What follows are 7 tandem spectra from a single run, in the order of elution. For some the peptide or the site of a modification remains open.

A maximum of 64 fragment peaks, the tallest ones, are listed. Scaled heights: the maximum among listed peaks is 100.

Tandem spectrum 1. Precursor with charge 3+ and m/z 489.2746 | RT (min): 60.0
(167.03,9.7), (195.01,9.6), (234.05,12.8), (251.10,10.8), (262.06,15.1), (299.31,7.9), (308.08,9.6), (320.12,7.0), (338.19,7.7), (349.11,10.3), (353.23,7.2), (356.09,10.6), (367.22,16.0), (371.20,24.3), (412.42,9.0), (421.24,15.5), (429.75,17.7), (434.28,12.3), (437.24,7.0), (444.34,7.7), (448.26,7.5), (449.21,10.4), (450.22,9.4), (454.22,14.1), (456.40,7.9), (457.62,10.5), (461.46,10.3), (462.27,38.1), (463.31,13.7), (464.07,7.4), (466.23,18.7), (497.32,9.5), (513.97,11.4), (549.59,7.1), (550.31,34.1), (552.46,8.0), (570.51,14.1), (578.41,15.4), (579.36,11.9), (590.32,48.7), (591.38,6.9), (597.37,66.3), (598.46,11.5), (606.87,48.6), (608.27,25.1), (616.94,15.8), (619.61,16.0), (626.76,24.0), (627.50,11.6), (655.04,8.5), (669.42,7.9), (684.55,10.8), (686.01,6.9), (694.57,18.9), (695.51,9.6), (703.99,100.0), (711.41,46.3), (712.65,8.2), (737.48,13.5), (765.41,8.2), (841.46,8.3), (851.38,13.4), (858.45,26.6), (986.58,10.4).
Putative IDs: {"S(-18.01)SPLIQFNLLHSK": "45%", "SS(-18.01)PLIQFNLLHSK": "45%"}
The doubt is over which residue is modified.
Matched peaks (top candidate):
(167.03,9.7) [?], (195.01,9.6) [?], (234.05,12.8) [y2], (251.10,10.8) [?], (262.06,15.1) [?], (299.31,7.9) [y5(2+)], (308.08,9.6) [?], (320.12,7.0) [?], (338.19,7.7) [?], (349.11,10.3) [?], (353.23,7.2) [y3-H2O], (356.09,10.6) [y6(2+)], (367.22,16.0) [b4], (371.20,24.3) [y3], (412.42,9.0) [?], (421.24,15.5) [?], (429.75,17.7) [y7(2+)], (434.28,12.3) [?], (437.24,7.0) [y11(3+)], (444.34,7.7) [?], (448.26,7.5) [?], (449.21,10.4) [?], (450.22,9.4) [?], (454.22,14.1) [?], (456.40,7.9) [?], (457.62,10.5) [?], (461.46,10.3) [?], (462.27,38.1) [b5-H2O], (463.31,13.7) [b5-H2O isotope], (464.07,7.4) [?], (466.23,18.7) [y4-H2O or y12(3+)], (497.32,9.5) [?], (513.97,11.4) [?], (549.59,7.1) [?], (550.31,34.1) [y9(2+)], (552.46,8.0) [?], (570.51,14.1) [?], (578.41,15.4) [?], (579.36,11.9) [?], (590.32,48.7) [b6-H2O], (591.38,6.9) [b6-H2O isotope], (597.37,66.3) [y5], (598.46,11.5) [y5 isotope], (606.87,48.6) [y10(2+)], (608.27,25.1) [b6], (616.94,15.8) [b11(2+)], (619.61,16.0) [?], (626.76,24.0) [?], (627.50,11.6) [?], (655.04,8.5) [?], (669.42,7.9) [?], (684.55,10.8) [?], (686.01,6.9) [?], (694.57,18.9) [?], (695.51,9.6) [?], (703.99,100.0) [?], (711.41,46.3) [y6], (712.65,8.2) [?], (737.48,13.5) [?], (765.41,8.2) [?], (841.46,8.3) [y7-NH3 or a8], (851.38,13.4) [?], (858.45,26.6) [y7], (986.58,10.4) [y8].

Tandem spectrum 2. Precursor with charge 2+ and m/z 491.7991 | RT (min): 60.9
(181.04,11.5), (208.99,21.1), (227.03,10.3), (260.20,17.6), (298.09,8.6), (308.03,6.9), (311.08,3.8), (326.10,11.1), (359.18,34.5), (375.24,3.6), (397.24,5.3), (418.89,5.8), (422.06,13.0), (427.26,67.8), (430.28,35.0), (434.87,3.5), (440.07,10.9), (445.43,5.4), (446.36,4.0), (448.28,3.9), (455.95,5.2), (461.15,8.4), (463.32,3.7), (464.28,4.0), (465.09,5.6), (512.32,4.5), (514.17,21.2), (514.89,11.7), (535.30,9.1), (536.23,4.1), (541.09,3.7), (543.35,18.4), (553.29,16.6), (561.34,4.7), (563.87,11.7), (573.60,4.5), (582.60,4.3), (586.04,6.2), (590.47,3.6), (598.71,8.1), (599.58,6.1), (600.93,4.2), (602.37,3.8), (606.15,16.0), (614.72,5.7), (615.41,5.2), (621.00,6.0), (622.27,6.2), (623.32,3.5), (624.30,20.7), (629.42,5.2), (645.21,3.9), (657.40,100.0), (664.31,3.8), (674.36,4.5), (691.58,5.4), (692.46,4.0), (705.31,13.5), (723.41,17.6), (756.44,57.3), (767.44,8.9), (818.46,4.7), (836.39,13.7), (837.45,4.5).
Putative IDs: {"T(+27.99)PVNLAVLK": "55%", "(+27.99)-TPVNLAVLK": "35%"}
The doubt is over which residue is modified.
Matched peaks (top candidate):
(181.04,11.5) [?], (208.99,21.1) [b2-H2O], (227.03,10.3) [b2], (260.20,17.6) [y2], (298.09,8.6) [a3], (308.03,6.9) [b3-H2O], (311.08,3.8) [?], (326.10,11.1) [b3], (359.18,34.5) [y3], (375.24,3.6) [?], (397.24,5.3) [?], (418.89,5.8) [?], (422.06,13.0) [?], (427.26,67.8) [y8(2+)], (430.28,35.0) [y4], (434.87,3.5) [?], (440.07,10.9) [b4], (445.43,5.4) [?], (446.36,4.0) [?], (448.28,3.9) [?], (455.95,5.2) [?], (461.15,8.4) [?], (463.32,3.7) [?], (464.28,4.0) [?], (465.09,5.6) [?], (512.32,4.5) [?], (514.17,21.2) [?], (514.89,11.7) [?], (535.30,9.1) [b5-H2O], (536.23,4.1) [?], (541.09,3.7) [?], (543.35,18.4) [y5], (553.29,16.6) [b5], (561.34,4.7) [?], (563.87,11.7) [?], (573.60,4.5) [?], (582.60,4.3) [?], (586.04,6.2) [?], (590.47,3.6) [?], (598.71,8.1) [?], (599.58,6.1) [?], (600.93,4.2) [?], (602.37,3.8) [?], (606.15,16.0) [?], (614.72,5.7) [?], (615.41,5.2) [?], (621.00,6.0) [?], (622.27,6.2) [?], (623.32,3.5) [?], (624.30,20.7) [b6], (629.42,5.2) [?], (645.21,3.9) [?], (657.40,100.0) [y6], (664.31,3.8) [?], (674.36,4.5) [?], (691.58,5.4) [?], (692.46,4.0) [?], (705.31,13.5) [b7-H2O], (723.41,17.6) [b7], (756.44,57.3) [y7], (767.44,8.9) [?], (818.46,4.7) [b8-H2O], (836.39,13.7) [b8], (837.45,4.5) [b8 isotope].

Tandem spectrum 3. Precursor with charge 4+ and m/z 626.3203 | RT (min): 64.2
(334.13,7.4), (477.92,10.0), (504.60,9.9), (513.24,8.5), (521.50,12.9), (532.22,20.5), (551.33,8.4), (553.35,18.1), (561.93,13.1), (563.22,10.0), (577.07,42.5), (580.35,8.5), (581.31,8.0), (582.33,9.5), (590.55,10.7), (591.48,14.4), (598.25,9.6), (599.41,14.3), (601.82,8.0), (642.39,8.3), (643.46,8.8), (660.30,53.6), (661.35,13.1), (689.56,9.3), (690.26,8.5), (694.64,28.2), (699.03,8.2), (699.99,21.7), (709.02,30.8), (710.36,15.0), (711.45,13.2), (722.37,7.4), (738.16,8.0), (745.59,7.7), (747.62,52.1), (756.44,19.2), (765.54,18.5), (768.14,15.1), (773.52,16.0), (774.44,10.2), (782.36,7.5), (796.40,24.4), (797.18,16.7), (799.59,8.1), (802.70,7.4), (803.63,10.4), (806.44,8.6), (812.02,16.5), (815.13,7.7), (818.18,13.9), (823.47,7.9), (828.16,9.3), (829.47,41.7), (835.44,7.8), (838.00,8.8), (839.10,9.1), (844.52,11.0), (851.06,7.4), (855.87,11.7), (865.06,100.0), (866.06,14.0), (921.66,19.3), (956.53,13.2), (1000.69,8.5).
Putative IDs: {"VSHEENQHLQLTIQALQDELR at M+1": "80%"}
Matched peaks:
(334.13,7.4) [?], (477.92,10.0) [?], (504.60,9.9) [?], (513.24,8.5) [?], (521.50,12.9) [?], (532.22,20.5) [y4], (551.33,8.4) [?], (553.35,18.1) [?], (561.93,13.1) [?], (563.22,10.0) [?], (577.07,42.5) [b15(3+)], (580.35,8.5) [?], (581.31,8.0) [?], (582.33,9.5) [b5], (590.55,10.7) [?], (591.48,14.4) [?], (598.25,9.6) [?], (599.41,14.3) [?], (601.82,8.0) [b10(2+)], (642.39,8.3) [?], (643.46,8.8) [?], (660.30,53.6) [y5], (661.35,13.1) [y5 isotope], (689.56,9.3) [?], (690.26,8.5) [?], (694.64,28.2) [?], (699.03,8.2) [?], (699.99,21.7) [?], (709.02,30.8) [b12(2+)], (710.36,15.0) [?], (711.45,13.2) [?], (722.37,7.4) [?], (738.16,8.0) [?], (745.59,7.7) [?], (747.62,52.1) [?], (756.44,19.2) [b13-H2O(2+) or y6-NH3], (765.54,18.5) [b13(2+)], (768.14,15.1) [?], (773.52,16.0) [y6], (774.44,10.2) [y6 isotope], (782.36,7.5) [?], (796.40,24.4) [?], (797.18,16.7) [?], (799.59,8.1) [?], (802.70,7.4) [?], (803.63,10.4) [?], (806.44,8.6) [?], (812.02,16.5) [?], (815.13,7.7) [?], (818.18,13.9) [?], (823.47,7.9) [?], (828.16,9.3) [?], (829.47,41.7) [b14(2+)], (835.44,7.8) [?], (838.00,8.8) [?], (839.10,9.1) [?], (844.52,11.0) [y7], (851.06,7.4) [?], (855.87,11.7) [?], (865.06,100.0) [b15(2+)], (866.06,14.0) [?], (921.66,19.3) [b16(2+)], (956.53,13.2) [?], (1000.69,8.5) [?].

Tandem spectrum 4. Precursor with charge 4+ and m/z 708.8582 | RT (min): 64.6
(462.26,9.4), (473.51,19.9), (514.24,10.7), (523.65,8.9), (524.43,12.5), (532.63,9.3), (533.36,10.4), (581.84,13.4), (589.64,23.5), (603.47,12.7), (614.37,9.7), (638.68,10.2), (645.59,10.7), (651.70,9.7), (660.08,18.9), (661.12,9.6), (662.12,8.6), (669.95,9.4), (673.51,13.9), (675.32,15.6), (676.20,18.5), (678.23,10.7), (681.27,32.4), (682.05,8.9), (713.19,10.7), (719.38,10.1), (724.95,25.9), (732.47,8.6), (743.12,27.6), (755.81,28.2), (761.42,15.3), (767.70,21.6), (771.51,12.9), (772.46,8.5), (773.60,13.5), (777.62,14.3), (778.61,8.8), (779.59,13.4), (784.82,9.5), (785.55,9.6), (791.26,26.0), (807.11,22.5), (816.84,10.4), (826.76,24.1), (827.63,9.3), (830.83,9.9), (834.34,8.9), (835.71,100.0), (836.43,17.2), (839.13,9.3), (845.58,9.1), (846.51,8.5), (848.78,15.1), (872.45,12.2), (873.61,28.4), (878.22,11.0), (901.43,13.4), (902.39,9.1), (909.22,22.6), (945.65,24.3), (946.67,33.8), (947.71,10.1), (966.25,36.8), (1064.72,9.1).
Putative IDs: {"EAMEAQIQNFGQTPSQLLIEPHPPR at M+1": "99%"}
Mods: none | Explained intensity: 33%
Matched peaks:
(462.26,9.4) [?], (473.51,19.9) [?], (514.24,10.7) [b5-H2O], (523.65,8.9) [?], (524.43,12.5) [?], (532.63,9.3) [?], (533.36,10.4) [?], (581.84,13.4) [?], (589.64,23.5) [?], (603.47,12.7) [y5], (614.37,9.7) [?], (638.68,10.2) [?], (645.59,10.7) [?], (651.70,9.7) [?], (660.08,18.9) [?], (661.12,9.6) [?], (662.12,8.6) [?], (669.95,9.4) [?], (673.51,13.9) [?], (675.32,15.6) [?], (676.20,18.5) [?], (678.23,10.7) [?], (681.27,32.4) [y18-H2O(3+)], (682.05,8.9) [?], (713.19,10.7) [?], (719.38,10.1) [?], (724.95,25.9) [b13(2+) or y19(3+)], (732.47,8.6) [y6], (743.12,27.6) [y13(2+)], (755.81,28.2) [?], (761.42,15.3) [?], (767.70,21.6) [?], (771.51,12.9) [?], (772.46,8.5) [?], (773.60,13.5) [?], (777.62,14.3) [?], (778.61,8.8) [?], (779.59,13.4) [?], (784.82,9.5) [?], (785.55,9.6) [?], (791.26,26.0) [?], (807.11,22.5) [y14(2+)], (816.84,10.4) [b15(2+)], (826.76,24.1) [?], (827.63,9.3) [?], (830.83,9.9) [?], (834.34,8.9) [?], (835.71,100.0) [y15(2+)], (836.43,17.2) [?], (839.13,9.3) [?], (845.58,9.1) [y7], (846.51,8.5) [?], (848.78,15.1) [?], (872.45,12.2) [?], (873.61,28.4) [?], (878.22,11.0) [?], (901.43,13.4) [b8], (902.39,9.1) [b8 isotope], (909.22,22.6) [y16(2+)], (945.65,24.3) [?], (946.67,33.8) [?], (947.71,10.1) [?], (966.25,36.8) [y17(2+)], (1064.72,9.1) [?].

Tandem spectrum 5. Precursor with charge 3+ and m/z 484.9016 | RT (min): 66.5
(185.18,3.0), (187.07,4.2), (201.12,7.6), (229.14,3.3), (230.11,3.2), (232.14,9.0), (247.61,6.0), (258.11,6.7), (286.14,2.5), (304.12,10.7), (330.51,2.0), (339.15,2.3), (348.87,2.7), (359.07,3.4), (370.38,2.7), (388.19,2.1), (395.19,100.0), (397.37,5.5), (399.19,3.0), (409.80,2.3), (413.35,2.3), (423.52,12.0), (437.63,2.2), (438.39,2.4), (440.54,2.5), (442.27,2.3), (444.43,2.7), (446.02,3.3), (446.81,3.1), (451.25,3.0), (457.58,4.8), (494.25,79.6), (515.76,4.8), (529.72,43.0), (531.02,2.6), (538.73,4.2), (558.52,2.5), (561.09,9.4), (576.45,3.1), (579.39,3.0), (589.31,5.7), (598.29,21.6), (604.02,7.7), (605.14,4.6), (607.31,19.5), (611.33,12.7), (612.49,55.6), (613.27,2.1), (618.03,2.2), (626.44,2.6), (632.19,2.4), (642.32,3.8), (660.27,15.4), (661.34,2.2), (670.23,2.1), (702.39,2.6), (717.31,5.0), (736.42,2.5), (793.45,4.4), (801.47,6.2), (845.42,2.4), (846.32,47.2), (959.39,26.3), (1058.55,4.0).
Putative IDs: {"AWN(+0.98)GMVGELVYGR": "95%"}
Mods: deamidation on N3 | Explained intensity: 69%
Matched peaks:
(185.18,3.0) [?], (187.07,4.2) [?], (201.12,7.6) [?], (229.14,3.3) [?], (230.11,3.2) [?], (232.14,9.0) [y2], (247.61,6.0) [?], (258.11,6.7) [b2], (286.14,2.5) [?], (304.12,10.7) [y5(2+)], (330.51,2.0) [?], (339.15,2.3) [?], (348.87,2.7) [?], (359.07,3.4) [?], (370.38,2.7) [?], (388.19,2.1) [?], (395.19,100.0) [y3], (397.37,5.5) [y7(2+)], (399.19,3.0) [?], (409.80,2.3) [?], (413.35,2.3) [?], (423.52,12.0) [b8(2+)], (437.63,2.2) [?], (438.39,2.4) [?], (440.54,2.5) [?], (442.27,2.3) [?], (444.43,2.7) [?], (446.02,3.3) [?], (446.81,3.1) [?], (451.25,3.0) [?], (457.58,4.8) [?], (494.25,79.6) [y4], (515.76,4.8) [?], (529.72,43.0) [b10(2+)], (531.02,2.6) [?], (538.73,4.2) [?], (558.52,2.5) [?], (561.09,9.4) [b5], (576.45,3.1) [?], (579.39,3.0) [?], (589.31,5.7) [?], (598.29,21.6) [y11(2+)], (604.02,7.7) [?], (605.14,4.6) [?], (607.31,19.5) [y5], (611.33,12.7) [b11(2+)], (612.49,55.6) [?], (613.27,2.1) [?], (618.03,2.2) [?], (626.44,2.6) [?], (632.19,2.4) [?], (642.32,3.8) [?], (660.27,15.4) [b6], (661.34,2.2) [b6 isotope], (670.23,2.1) [?], (702.39,2.6) [?], (717.31,5.0) [b7], (736.42,2.5) [y6], (793.45,4.4) [y7], (801.47,6.2) [?], (845.42,2.4) [?], (846.32,47.2) [b8], (959.39,26.3) [b9], (1058.55,4.0) [b10].

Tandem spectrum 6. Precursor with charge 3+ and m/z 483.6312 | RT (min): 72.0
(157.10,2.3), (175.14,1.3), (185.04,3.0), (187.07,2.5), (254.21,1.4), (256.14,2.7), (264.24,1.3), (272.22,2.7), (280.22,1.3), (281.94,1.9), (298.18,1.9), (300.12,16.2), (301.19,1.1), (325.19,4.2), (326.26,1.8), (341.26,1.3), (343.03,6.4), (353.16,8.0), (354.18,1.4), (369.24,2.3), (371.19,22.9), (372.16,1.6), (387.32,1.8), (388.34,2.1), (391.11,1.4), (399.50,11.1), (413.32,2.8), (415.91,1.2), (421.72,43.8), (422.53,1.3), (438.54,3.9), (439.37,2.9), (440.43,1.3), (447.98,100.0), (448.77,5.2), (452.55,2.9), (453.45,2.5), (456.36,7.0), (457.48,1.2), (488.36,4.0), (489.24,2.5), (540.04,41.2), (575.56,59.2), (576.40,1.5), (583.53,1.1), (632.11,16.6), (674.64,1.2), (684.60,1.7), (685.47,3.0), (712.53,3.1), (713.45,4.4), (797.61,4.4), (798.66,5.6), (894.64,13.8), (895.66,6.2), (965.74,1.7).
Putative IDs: {"ADIAIAPLT(-18.01)ITLVR": "70%", "ADIAIAPLTIT(-18.01)LVR": "15%"}
The doubt is over which residue is modified.
Matched peaks (top candidate):
(157.10,2.3) [y1-H2O], (175.14,1.3) [?], (185.04,3.0) [?], (187.07,2.5) [b2], (254.21,1.4) [?], (256.14,2.7) [y2-H2O], (264.24,1.3) [?], (272.22,2.7) [a3], (280.22,1.3) [?], (281.94,1.9) [?], (298.18,1.9) [?], (300.12,16.2) [b3], (301.19,1.1) [?], (325.19,4.2) [?], (326.26,1.8) [?], (341.26,1.3) [?], (343.03,6.4) [?], (353.16,8.0) [b4-H2O], (354.18,1.4) [b4-H2O isotope], (369.24,2.3) [y3-H2O], (371.19,22.9) [b4], (372.16,1.6) [b4 isotope], (387.32,1.8) [?], (388.34,2.1) [?], (391.11,1.4) [?], (399.50,11.1) [y7(2+)], (413.32,2.8) [?], (415.91,1.2) [?], (421.72,43.8) [?], (422.53,1.3) [?], (438.54,3.9) [?], (439.37,2.9) [?], (440.43,1.3) [?], (447.98,100.0) [y8(2+)], (448.77,5.2) [?], (452.55,2.9) [?], (453.45,2.5) [?], (456.36,7.0) [a5], (457.48,1.2) [?], (488.36,4.0) [y4], (489.24,2.5) [?], (540.04,41.2) [y10(2+)], (575.56,59.2) [y11(2+)], (576.40,1.5) [?], (583.53,1.1) [?], (632.11,16.6) [y12(2+)], (674.64,1.2) [?], (684.60,1.7) [?], (685.47,3.0) [?], (712.53,3.1) [?], (713.45,4.4) [?], (797.61,4.4) [y7], (798.66,5.6) [?], (894.64,13.8) [y8], (895.66,6.2) [y8 isotope], (965.74,1.7) [?].

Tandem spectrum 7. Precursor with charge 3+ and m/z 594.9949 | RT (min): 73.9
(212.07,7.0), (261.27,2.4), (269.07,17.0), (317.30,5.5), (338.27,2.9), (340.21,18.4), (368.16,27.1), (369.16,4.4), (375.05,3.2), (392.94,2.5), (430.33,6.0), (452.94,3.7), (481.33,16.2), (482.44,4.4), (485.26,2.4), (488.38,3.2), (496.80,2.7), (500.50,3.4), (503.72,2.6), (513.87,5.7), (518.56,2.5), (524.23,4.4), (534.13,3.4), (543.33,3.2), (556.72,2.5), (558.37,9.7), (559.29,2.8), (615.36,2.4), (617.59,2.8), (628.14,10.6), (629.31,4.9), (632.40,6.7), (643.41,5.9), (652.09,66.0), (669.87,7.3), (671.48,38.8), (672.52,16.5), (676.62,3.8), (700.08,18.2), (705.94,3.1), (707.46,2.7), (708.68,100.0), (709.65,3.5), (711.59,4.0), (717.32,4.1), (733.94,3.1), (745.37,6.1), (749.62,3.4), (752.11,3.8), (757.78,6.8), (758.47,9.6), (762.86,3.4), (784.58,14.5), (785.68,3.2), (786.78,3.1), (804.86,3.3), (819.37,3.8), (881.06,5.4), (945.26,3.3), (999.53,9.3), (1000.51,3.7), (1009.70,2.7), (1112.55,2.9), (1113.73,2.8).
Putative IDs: {"N(-17.03)NGVLFENQLLQIGLK": "35%", "NN(-17.03)GVLFENQLLQIGLK": "35%"}
The doubt is over which residue is modified.
Matched peaks (top candidate):
(212.07,7.0) [b2], (261.27,2.4) [?], (269.07,17.0) [b3], (317.30,5.5) [y3], (338.27,2.9) [?], (340.21,18.4) [a4], (368.16,27.1) [b4], (369.16,4.4) [b4 isotope], (375.05,3.2) [?], (392.94,2.5) [?], (430.33,6.0) [y4], (452.94,3.7) [?], (481.33,16.2) [b5], (482.44,4.4) [b5 isotope], (485.26,2.4) [?], (488.38,3.2) [?], (496.80,2.7) [?], (500.50,3.4) [?], (503.72,2.6) [?], (513.87,5.7) [y9(2+)], (518.56,2.5) [?], (524.23,4.4) [?], (534.13,3.4) [?], (543.33,3.2) [?], (556.72,2.5) [?], (558.37,9.7) [y5], (559.29,2.8) [y5 isotope], (615.36,2.4) [?], (617.59,2.8) [?], (628.14,10.6) [?], (629.31,4.9) [?], (632.40,6.7) [?], (643.41,5.9) [?], (652.09,66.0) [y11(2+)], (669.87,7.3) [?], (671.48,38.8) [y6], (672.52,16.5) [y6 isotope], (676.62,3.8) [?], (700.08,18.2) [?], (705.94,3.1) [?], (707.46,2.7) [?], (708.68,100.0) [y12(2+)], (709.65,3.5) [?], (711.59,4.0) [?], (717.32,4.1) [?], (733.94,3.1) [b13(2+)], (745.37,6.1) [?], (749.62,3.4) [?], (752.11,3.8) [?], (757.78,6.8) [?], (758.47,9.6) [?], (762.86,3.4) [?], (784.58,14.5) [y7], (785.68,3.2) [y7 isotope], (786.78,3.1) [?], (804.86,3.3) [?], (819.37,3.8) [?], (881.06,5.4) [?], (945.26,3.3) [?], (999.53,9.3) [b9], (1000.51,3.7) [b9 isotope], (1009.70,2.7) [?], (1112.55,2.9) [b10], (1113.73,2.8) [?].

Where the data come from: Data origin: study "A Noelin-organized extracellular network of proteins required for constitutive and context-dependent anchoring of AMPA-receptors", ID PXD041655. Species listed for the study: Mus musculus and Rattus norvegicus. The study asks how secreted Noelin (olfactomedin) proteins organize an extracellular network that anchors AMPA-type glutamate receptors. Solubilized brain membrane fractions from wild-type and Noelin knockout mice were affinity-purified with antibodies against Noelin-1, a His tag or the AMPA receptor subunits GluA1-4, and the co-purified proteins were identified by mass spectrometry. Conditions of this sample: method: Orbitrap Elite, nanoLC-MS/MS, CID top-10, positive; genotype: Noelin-1/2/3 triple knockout; treatment: affinity purification with anti-GluA1-4 antibody mix. The proteins were cleaved with trypsin. For these spectra the fragmentation method was CID. Fragment m/z values are accurate only to about 0.5.